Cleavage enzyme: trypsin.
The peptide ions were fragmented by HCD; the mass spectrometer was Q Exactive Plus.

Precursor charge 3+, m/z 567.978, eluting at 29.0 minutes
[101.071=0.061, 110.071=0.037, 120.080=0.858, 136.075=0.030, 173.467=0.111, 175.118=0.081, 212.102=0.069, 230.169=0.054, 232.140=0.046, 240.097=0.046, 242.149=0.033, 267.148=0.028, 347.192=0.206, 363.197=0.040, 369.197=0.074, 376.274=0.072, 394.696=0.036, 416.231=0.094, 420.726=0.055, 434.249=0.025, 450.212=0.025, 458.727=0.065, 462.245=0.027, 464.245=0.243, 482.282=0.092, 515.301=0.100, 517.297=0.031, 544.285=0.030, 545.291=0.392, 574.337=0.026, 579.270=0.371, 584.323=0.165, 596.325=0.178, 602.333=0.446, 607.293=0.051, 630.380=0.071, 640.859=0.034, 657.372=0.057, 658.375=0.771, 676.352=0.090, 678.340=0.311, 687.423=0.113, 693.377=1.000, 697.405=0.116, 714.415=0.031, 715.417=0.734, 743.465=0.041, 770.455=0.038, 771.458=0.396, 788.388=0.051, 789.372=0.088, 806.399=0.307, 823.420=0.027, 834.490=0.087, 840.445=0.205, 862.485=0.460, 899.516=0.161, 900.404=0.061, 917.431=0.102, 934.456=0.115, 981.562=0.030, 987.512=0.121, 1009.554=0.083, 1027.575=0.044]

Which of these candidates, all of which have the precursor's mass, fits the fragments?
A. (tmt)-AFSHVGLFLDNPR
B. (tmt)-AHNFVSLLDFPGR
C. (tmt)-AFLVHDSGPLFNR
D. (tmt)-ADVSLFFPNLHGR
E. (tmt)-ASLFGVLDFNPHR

Answer: D
Count the b and y ions that match: 2 for A, 2 for B, 1 for C, 16 for D and 1 for E.

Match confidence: firm, 99%
Assignments:
| m/z | ion |
|---|---|
| 175.118 | y1 |
| 232.140 | y2 |
| 369.197 | y3 |
| 482.282 | y4 |
| 596.325 | y5 |
| 693.377 | y6 |
| 347.192 | y6²⁺ |
| 840.445 | y7 |
| 420.726 | y7²⁺ |
| 987.512 | y8 |
| 416.231 | b2 |
| 515.301 | b3 |
| 602.333 | b4 |
| 715.417 | b5 |
| 862.485 | b6 |
| 1009.554 | b7 |
| 676.352 | y6-NH3 |
| 823.420 | y7-NH3 |
| 584.323 | b4-H2O |
| 697.405 | b5-H2O |
| 574.337 | a4 |
| 687.423 | a5 |
| 834.490 | a6 |
| 981.562 | a7 |
| 212.102 | PN internal |
| 462.245 | PNLH internal |
| 110.071 | imm(H) |
| 120.080 | imm(F) |
| 230.169 | intact tag |
Probably co-isolated: (tmt)-WELLQQVDTSTR, charge 3, m/z 568.97; its peaks: y3 363.197, y4 464.245, b2 545.291, y5 579.270, b3 658.375, y6 678.340, b4 771.458, y7 806.399, b5 899.516, y8 934.456, b6 1027.575